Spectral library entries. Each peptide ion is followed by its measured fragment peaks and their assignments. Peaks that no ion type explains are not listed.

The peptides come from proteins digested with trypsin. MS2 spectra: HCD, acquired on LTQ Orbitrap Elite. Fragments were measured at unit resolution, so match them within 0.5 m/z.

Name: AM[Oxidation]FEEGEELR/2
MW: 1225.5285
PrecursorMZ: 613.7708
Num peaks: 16
157.00 72 y1-H2O
175.17 155 y1
219.04 453 b2
288.12 122 y2
366.10 112 b3
417.12 167 y3
504.78 88 y8²⁺
578.57 178 y9²⁺
603.45 353 y5
604.55 141 y5 iso1
732.41 337 y6
733.45 86 y6 iso1
861.43 272 y7
862.44 172 y7 iso1
1008.54 999 y8
1009.58 503 y8 iso1
ID confidence: very high